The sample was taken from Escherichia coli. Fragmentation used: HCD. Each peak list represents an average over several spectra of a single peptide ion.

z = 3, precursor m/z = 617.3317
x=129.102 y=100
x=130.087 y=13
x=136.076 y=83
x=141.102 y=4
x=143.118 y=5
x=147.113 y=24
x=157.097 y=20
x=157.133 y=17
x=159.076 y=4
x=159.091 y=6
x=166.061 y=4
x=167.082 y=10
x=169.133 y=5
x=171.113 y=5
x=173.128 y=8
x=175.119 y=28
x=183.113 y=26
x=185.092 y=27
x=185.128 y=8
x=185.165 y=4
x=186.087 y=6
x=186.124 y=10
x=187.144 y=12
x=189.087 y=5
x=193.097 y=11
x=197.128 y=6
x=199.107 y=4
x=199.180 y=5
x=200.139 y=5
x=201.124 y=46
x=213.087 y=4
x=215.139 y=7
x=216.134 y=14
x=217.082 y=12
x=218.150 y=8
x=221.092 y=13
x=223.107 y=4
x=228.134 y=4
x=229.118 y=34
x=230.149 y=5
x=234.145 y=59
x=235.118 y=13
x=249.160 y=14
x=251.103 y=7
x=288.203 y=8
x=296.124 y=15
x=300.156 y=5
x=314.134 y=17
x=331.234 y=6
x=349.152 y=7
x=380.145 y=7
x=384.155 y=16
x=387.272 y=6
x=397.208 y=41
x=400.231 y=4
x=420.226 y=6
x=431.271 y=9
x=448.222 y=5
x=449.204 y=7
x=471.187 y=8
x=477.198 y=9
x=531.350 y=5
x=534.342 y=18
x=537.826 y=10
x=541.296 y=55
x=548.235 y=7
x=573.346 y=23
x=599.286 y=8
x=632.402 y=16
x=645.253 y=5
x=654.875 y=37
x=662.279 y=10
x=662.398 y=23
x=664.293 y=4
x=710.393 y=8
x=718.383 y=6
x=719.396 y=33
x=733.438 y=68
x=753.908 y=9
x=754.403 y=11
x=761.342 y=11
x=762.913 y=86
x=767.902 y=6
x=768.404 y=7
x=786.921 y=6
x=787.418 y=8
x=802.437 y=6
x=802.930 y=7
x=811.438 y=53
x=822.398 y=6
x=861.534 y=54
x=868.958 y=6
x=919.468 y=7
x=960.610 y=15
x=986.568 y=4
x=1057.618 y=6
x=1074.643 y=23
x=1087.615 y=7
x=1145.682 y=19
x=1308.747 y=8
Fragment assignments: 175.119: y1 +R; 288.203: y2 +L; 387.272: y3 +V; 534.342: y4 +F; 662.398: y5 +Q; 733.438: y6 +A; 861.534: y7 +K; 431.271: y7^2; 960.610: y8 +V; 1074.643: y9 +N; 537.826: y9^2; 1145.682: y10 +A; 573.346: y10^2; 1308.747: y11 +Y; 654.875: y11^2; 719.396: y12^2 +E; 762.913: y13^2 +S; 811.438: y14^2 +P; 541.296: y14^3; 868.958: y15^2 +D; 229.118: b2 +LD; 1057.618: y9-NH3; 710.393: y12-H2O^2; 753.908: y13-H2O^2; 754.403: y13-NH3^2; 802.437: y14-H2O^2; 802.930: y14-NH3^2; 201.124: a2; 157.097: internal-PS-CO; 167.082: internal-PS-H2O; 185.092: internal-PS; 186.087: internal-AN; 189.087: internal-SE-CO; 200.139: internal-KA; 213.087: internal-DP; 217.082: internal-SE; 296.124: internal-PSE-H2O; 314.134: internal-PSE; 349.152: internal-YAN; 380.145: internal-SEY; 448.222: internal-YANV; 477.198: internal-PSEY; 548.235: internal-PSEYA; 662.279: internal-PSEYAN; 136.076: imm(Y)
Peptide: LDPSEYANVKAQFVLR, probability 99%
Mods: none; Chemical formula: C84H132N22O25; Matched intensity: 60%; Cleavages seen: 15 of 15; Protein: Aspartate carbamoyltransferase catalytic subunit (pyrB, P0A786); Location: 236-251; Taxon: Escherichia coli